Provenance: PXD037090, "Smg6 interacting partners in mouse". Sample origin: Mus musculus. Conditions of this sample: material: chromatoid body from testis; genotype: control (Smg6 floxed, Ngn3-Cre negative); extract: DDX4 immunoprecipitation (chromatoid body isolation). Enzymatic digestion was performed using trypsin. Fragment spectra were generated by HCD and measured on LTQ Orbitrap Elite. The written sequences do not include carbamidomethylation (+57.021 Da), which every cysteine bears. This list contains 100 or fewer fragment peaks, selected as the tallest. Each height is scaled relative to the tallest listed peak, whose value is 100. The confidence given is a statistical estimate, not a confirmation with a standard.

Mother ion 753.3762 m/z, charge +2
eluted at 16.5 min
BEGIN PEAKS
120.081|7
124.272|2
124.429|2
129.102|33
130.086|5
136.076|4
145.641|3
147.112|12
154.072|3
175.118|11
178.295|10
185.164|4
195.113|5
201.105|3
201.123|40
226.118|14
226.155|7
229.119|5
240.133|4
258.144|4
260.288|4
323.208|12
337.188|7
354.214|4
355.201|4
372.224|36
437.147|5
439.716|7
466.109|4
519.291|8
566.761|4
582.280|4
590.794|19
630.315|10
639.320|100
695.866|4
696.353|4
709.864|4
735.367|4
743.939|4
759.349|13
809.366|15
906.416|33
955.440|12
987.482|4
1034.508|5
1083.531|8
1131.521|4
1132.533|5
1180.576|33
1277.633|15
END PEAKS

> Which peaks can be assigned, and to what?
- y1+, 147.112
- y3+, 372.224
- y4+, 519.291
- y7+, 955.440
- y8+, 1083.531
- y9+, 1180.576
- y9++, 590.794
- y10+, 1277.633
- y10++, 639.320
- y11++, 695.866
- b2+, 229.119
- y1-H2O+, 129.102
- y1-NH3+, 130.086
- y2-NH3+, 258.144
- y3-H2O+, 354.214
- y3-NH3+, 355.201
- y9-NH3++, 582.280
- a2+, 201.123
- PP internal, 195.113
- PQ internal, 226.118
- PK internal, 226.155
- PPK internal, 323.208
- FCE internal, 437.147
- PPKFCE internal, 759.349
- PKFCEF internal, 809.366
- imm. F, 120.081

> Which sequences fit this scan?
* DLPPKFCEFPQK: high, 99%

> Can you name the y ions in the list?
y1, y3, y4, y7, y8, y9, y10 and y11.

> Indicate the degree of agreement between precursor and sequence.
Error in ppm: -0.4 (calculated m/z 753.3765).

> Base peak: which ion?
m/z 639.320 is identified as y10++, representing the last 10 residues (PPKFCEFPQK), charge 2+.